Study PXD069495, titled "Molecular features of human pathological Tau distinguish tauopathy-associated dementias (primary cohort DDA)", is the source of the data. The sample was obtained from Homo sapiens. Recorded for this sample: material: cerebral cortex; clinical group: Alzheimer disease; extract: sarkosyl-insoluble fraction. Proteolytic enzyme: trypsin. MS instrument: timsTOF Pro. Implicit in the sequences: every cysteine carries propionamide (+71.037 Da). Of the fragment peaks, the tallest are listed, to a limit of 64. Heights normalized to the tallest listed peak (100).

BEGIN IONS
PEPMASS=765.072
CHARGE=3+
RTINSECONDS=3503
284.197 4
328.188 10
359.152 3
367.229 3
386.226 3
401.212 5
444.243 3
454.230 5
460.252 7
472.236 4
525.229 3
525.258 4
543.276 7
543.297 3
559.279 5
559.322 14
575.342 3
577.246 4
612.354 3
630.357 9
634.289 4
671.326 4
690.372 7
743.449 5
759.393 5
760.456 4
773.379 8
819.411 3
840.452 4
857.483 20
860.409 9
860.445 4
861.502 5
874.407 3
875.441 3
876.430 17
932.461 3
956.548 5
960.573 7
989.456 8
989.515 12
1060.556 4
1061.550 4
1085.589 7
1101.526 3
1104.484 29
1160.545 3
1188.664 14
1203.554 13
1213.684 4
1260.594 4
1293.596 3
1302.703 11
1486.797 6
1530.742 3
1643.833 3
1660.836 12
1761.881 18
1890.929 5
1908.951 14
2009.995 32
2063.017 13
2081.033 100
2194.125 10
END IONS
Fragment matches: 460.25 is y4 | 559.32 is y5 | 630.36 is y6 | 743.45 is y7 | 857.48 is y8 | 956.55 is y9 | 1085.59 is y10 | 543.30 is y10++ | 1213.68 is y11 | 1486.80 is y14 | 1660.84 is y15 | 1761.88 is y16 | 1908.95 is y17 | 2010.00 is y18 | 2081.03 is y19 | 2194.13 is y20 | 284.20 is b3 | 840.45 is y8-NH3 | 1890.93 is y17-H2O | 2063.02 is y19-H2O | 367.23 is b4-H2O | 876.43 is b8-H2O | 759.39 is parent-NH3+++
ID: VIATFTCSGEKEVNLAVQNAK
Posterior probability: 99%
Other contenders: none
Modifications: only the fixed ones
Molecular formula: C99H165N27O33S
Calculated mass: 2292.1784 Da
From protein: 4-trimethylaminobutyraldehyde dehydrogenase (ALDH9A1, P49189)
Location: 39-59
Species: Homo sapiens
Stretches of unproven order: S8-E10, Q18-K21